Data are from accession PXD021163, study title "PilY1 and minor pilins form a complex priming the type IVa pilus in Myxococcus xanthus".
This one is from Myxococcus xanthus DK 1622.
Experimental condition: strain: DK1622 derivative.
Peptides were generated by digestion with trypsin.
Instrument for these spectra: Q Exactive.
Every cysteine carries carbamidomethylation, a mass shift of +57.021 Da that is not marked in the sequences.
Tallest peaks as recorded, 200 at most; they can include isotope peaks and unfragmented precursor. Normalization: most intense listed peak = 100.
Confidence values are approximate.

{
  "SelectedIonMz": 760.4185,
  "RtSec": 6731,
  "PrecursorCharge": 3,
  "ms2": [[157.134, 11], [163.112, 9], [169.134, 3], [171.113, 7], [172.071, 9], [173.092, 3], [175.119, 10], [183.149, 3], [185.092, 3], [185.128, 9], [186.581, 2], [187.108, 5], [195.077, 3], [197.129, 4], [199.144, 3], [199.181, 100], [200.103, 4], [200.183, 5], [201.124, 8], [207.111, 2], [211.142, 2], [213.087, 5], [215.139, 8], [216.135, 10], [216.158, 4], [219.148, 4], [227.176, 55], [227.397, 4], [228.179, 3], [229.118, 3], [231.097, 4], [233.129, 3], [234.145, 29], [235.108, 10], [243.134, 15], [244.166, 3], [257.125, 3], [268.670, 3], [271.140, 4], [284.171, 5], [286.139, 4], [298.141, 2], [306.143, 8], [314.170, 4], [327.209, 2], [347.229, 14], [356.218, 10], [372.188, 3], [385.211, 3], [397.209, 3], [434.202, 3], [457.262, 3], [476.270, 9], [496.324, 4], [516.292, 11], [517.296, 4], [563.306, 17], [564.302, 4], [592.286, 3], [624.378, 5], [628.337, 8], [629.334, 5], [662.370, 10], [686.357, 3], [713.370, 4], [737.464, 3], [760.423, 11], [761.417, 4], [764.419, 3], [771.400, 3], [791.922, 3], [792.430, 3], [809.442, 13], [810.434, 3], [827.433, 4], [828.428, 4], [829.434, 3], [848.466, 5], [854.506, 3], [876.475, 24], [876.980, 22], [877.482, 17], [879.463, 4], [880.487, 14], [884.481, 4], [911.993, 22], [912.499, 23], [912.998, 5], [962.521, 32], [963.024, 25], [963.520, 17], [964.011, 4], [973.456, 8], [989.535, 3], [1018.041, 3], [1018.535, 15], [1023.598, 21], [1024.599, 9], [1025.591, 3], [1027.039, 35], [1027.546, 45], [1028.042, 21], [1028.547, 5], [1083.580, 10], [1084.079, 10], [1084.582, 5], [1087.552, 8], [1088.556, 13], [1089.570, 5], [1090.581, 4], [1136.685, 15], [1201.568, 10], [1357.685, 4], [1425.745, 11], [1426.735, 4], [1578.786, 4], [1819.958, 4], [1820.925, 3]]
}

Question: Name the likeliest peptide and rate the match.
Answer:
1. ILETAGLRPPGFFAFVSELSK (prob. 99%)

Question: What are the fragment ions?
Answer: 199.181 a2, 227.176 b2, 1027.546 y19 2+ iso1, 1027.039 y19 2+, 962.521 y18 2+, 234.145 y2, 963.024 y18 2+ iso1, 876.475 y16 2+, 912.499 y17 2+ iso1, 876.980 y16 2+ iso1, 911.993 y17 2+, 1028.042 y19 2+ iso2, 963.520 y18 2+ iso2, 563.306 y5, 877.482 y16 2+ iso2, 1018.535 y19-NH3 2+, 243.134 internal LE, 347.229 y3, 880.487 y8, 809.442 y7, 1425.745 y13, 516.292 b10-NH3 2+, 760.423 precursor 3+, 1084.079 y20 2+ iso1, 662.370 y6, 216.135 y2-H2O, 356.218 b3, 1083.580 y20 2+, 476.270 y4, 215.139 internal LE-CO, 201.124 internal LS, 171.113 internal GL, 912.998 y17 2+ iso2, 1028.547 y19 2+ iso3, 1084.582 y20 2+ iso2, 200.183 a2 iso1, 187.108 internal VS, 213.087 internal ET-H2O, 231.097 internal ET, 713.370 y13 2+, 854.506 b8, 1018.041 y19-H2O 2+, 228.179 b2 iso1, 457.262 b4, 173.092 internal TA

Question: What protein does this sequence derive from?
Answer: Sulfatase family protein (MXAN_1040, Q1DDH2), residues 588 to 608.

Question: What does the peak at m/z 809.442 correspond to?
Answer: The peak at m/z 809.442 comes from y7, that is, the last 7 residues (FVSELSK), charge 1+.